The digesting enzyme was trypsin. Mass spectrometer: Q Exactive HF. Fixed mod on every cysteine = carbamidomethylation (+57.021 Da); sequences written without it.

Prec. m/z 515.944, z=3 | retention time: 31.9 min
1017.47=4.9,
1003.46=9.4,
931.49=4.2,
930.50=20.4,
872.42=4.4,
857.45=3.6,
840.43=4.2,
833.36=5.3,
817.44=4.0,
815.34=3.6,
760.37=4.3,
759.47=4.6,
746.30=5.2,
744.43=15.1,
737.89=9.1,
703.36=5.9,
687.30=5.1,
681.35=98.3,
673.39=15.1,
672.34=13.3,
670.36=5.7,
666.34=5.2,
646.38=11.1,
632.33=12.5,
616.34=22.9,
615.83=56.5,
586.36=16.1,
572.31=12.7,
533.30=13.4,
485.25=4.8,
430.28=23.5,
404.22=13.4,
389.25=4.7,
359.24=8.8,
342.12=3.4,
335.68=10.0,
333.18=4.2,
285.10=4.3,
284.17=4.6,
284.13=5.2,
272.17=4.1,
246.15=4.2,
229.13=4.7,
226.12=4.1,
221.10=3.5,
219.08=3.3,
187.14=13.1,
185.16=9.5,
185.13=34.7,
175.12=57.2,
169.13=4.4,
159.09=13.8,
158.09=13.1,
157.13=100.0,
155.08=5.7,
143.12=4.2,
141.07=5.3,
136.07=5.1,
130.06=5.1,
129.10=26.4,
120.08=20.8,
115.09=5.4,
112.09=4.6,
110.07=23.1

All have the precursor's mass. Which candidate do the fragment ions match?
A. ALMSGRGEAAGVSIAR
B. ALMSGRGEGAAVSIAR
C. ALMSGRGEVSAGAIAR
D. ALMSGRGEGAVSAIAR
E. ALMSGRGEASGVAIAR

Option E, ALMSGRGEASGVAIAR. How many b and y ions does each candidate match? 11 for A, 10 for B, 11 for C, 11 for D and 14 for E.

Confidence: very strong
Marked peaks: 112.09 is immonium R-NH3; 157.13 is a2; 158.09 is y1-NH3; 175.12 is y1; 185.13 is b2; 219.08 is MS internal; 229.13 is y2-NH3; 246.15 is y2; 359.24 is y3; 430.28 is y4; 572.31 is y12++; 586.36 is y6; 615.83 is y13++; 672.34 is y14-H2O++; 673.39 is y7; 681.35 is y14++; 737.89 is y15++; 744.43 is y8; 930.50 is y10; 1017.47 is b11